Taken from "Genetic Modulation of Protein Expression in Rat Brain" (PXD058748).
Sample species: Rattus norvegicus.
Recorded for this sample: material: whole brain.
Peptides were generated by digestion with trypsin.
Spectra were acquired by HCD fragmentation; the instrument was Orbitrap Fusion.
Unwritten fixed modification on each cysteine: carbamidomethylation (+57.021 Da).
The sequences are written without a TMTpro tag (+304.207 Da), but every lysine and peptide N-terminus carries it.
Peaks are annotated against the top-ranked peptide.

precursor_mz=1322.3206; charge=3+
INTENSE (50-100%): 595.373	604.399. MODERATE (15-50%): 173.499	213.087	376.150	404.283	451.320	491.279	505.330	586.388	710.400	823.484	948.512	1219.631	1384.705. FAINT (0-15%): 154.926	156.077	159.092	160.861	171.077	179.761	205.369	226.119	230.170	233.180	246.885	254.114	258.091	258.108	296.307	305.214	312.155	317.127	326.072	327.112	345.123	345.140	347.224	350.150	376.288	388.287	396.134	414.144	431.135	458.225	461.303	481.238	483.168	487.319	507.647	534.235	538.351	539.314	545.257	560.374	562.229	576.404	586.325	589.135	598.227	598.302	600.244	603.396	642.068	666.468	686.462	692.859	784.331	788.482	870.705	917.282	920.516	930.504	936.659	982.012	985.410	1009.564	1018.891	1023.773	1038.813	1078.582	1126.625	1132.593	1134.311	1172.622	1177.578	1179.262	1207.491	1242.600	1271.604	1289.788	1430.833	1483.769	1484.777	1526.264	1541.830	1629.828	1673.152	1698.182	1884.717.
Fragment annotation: 451.320 y1 +K | 538.351 y2 +S | 595.373 y3 +G | 710.400 y4 +D | 823.484 y5 +I | 1009.564 y6 +W | 1172.622 y7 +Y | 1384.705 y9 +PD | 692.859 y9++ | 1483.769 y10 +V | 404.283 b1 +V | 505.330 b2 +T | 604.399 b3 +V | 788.482 b5 +PS | 948.512 b6 +C | 1132.593 b8 +PS | 1219.631 b9 +S | 487.319 b2-H2O | 586.388 b3-H2O | 930.504 b6-H2O | 376.288 a1 | 576.404 a3 | 920.516 a6 | 213.087 internal PD | 258.091 internal CP | 312.155 internal VPD | 327.112 internal PSC-H2O | 345.123 internal PSC | 345.140 internal TEN | 350.150 internal YW | 376.150 internal PDY | 458.225 internal TENL | 562.229 internal PDYW | 159.092 imm. W | 305.214 tag ion | 1484.777 y10 13C
Peptide candidates:
#1 VTVPSCPSSPCSSVTSSTENLVPDYWIDGSK	confident
PTMs: only the fixed ones | Error: +0.8 ppm | Explained intensity: 66% | Bond coverage: 16 of 30 | Precursor neutral mass: 3963.940 Da